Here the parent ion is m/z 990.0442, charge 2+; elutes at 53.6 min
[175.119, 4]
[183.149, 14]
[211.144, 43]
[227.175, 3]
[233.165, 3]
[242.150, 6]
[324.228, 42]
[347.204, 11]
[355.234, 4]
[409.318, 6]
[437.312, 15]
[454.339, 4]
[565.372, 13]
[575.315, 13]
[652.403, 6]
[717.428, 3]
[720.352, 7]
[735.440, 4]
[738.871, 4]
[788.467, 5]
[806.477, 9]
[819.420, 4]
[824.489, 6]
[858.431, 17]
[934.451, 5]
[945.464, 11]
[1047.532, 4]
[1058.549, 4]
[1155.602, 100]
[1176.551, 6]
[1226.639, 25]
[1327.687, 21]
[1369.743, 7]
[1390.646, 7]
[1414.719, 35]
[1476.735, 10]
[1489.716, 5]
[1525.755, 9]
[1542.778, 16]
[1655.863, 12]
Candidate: PLILQSTAPLSPADLDTAR
Reliability: almost certain
Other possibilities: -
Modified residues: none
Elemental formula: C87H147N23O29
Precursor error: +0.2 ppm
Matched intensity: 86%
Neutral mass: 1978.074 Da
Residues the ladder does not order: P1-L2, P12-D14, L15-D16, T17-A18
Explained peaks: 1155.602 (y11) | 211.144 (b2) | 324.228 (b3) | 1414.719 (y14) | 1226.639 (y12) | 1327.687 (y13) | 858.431 (y8) | 1542.778 (y15) | 437.312 (b4) | 183.149 (a2) | 565.372 (b5) | 575.315 (y5) | 1655.863 (y16) | 347.204 (y3) | 945.464 (y9) | 806.477 (b8-H2O) | 1525.755 (y15-NH3) | 409.318 (a4) | 824.489 (b8) | 652.403 (b6) | 242.150 (int(LQ)) | 175.119 (y1) | 735.440 (b7-H2O) | 355.234 (int(ILQ)) | 1058.549 (y10) | 227.175 (int(LI))
Another precursor seems to contribute: LFGGEPANFLDVGGGATTEK [z=2] - 720.352 (y8) | 819.420 (y9) | 934.451 (y10) | 1047.532 (y11) | 1476.735 (y15)

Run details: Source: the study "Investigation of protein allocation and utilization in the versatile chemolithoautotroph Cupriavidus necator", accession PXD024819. Species: Cupriavidus necator H16. Sample conditions: strain: H16 (DSM 428); genome: GCA_000009285.2; material: whole cells; setting: chemostat steady state; medium: minimal medium, ammonium limitation (fructose carbon source); dilution rate: 0.25 per hour. Protease for the digest: trypsin. Fragment spectra were generated by HCD and measured on Q Exactive HF.